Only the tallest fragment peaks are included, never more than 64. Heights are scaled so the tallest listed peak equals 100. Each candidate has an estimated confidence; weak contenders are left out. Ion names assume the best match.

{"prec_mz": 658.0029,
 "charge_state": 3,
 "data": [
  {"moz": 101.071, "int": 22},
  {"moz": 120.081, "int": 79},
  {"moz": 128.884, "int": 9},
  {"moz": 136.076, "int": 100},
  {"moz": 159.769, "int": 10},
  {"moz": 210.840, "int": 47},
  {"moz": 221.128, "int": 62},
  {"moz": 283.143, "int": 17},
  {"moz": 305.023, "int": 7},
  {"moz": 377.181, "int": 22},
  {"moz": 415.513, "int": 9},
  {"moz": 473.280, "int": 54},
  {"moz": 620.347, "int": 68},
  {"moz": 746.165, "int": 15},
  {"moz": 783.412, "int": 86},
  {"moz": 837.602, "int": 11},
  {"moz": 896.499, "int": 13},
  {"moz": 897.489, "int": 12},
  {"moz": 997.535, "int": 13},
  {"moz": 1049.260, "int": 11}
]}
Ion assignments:
101.071  Imm-Q
120.081  Imm-F
136.076  Imm-Y
221.128  a2+
377.181  b3+
473.280  y5+
620.347  y6+
783.412  y7+
896.499  y8+
997.535  y9+
Potential peptides:
- TFQLNDQQTLYFGGLAR (0.90)
Modified residues: none
Molecular formula: C89H134N24O27
Precursor error: +0.9 ppm
Matched intensity: 78%
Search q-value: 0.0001
From protein: Uncharacterized protein YqeH (yqeH, P54453)
Position in protein: 247-263
Protein's organism: Bacillus subtilis
Observed mass: 1970.987 Da
Order not shown by the fragments: T1-Q3, L4-Q8, G13-R17

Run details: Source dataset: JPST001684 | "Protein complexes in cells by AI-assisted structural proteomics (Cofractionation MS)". The analysed material came from Bacillus subtilis subsp. subtilis str. 168. Sample conditions: strain: 168. Enzymatic digestion was performed using trypsin. The measurements were made on Q Exactive.